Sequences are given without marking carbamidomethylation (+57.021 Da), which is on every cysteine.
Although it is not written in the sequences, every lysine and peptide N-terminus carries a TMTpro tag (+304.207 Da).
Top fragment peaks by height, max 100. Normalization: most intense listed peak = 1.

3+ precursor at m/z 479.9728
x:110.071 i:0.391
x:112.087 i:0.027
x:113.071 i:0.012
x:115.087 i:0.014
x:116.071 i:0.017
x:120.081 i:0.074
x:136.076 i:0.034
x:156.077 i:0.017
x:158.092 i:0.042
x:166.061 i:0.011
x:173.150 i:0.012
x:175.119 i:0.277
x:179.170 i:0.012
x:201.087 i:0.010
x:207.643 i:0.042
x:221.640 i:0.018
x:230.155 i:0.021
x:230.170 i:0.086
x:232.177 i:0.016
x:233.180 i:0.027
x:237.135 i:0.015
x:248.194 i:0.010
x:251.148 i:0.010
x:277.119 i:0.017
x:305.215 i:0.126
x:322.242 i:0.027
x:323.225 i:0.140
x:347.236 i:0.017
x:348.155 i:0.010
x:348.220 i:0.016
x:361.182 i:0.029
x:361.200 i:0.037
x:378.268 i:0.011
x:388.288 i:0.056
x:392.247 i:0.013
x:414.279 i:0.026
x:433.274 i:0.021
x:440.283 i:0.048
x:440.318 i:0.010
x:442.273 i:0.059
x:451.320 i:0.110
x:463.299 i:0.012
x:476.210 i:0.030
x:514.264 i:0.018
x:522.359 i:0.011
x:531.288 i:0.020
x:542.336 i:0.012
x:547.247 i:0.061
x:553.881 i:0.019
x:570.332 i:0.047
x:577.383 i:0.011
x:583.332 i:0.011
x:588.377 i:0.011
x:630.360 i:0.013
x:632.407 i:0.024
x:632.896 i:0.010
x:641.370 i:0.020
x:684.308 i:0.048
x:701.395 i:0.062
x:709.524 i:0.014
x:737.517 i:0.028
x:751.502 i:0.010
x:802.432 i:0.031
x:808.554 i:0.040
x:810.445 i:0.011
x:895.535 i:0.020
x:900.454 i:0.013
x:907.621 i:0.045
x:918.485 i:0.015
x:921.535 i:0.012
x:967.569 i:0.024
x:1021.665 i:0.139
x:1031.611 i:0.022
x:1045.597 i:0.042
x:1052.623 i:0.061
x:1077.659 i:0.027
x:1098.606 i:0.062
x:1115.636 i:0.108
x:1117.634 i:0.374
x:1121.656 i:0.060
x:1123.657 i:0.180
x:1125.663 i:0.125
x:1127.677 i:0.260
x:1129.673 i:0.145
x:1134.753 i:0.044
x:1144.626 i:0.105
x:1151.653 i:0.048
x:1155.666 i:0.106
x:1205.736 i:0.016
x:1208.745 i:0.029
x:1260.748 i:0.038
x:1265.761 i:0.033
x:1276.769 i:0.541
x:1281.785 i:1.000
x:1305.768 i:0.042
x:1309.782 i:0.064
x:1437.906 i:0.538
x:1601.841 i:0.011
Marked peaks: 175.119 y1 +R, 531.288 y4 +NLE, 630.360 y5 +V, 701.395 y6 +A, 737.517 b1 +K, 808.554 b2 +A, 907.621 b3 +V, 1021.665 b4 +N, 1134.753 b5 +L, 158.092 y1-NH3, 514.264 y4-NH3, 709.524 a1, 1437.906 p, 112.087 immonium R-NH3, 305.215 tag ion
Plausible peptides:
1. KAVNLER - strong, 90%
Mods: only the fixed ones
Precursor error: +0.4 ppm
Matched intensity: 21%
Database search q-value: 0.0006
Protein: Translational activator of cytochrome c oxidase 1 (Taco1, B2RYT9)
Protein positions: 196-202
Organism: Rattus norvegicus

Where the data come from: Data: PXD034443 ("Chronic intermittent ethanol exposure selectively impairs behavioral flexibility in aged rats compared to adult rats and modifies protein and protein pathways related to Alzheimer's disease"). Species sampled: Rattus norvegicus. The sample: material: hippocampus; time: young adult (8 weeks old at start); tmt mix: ethanol gavage and water gavage rats; fraction: 10. Digestion of the proteins employed trypsin. The instrument used was Q Exactive HF.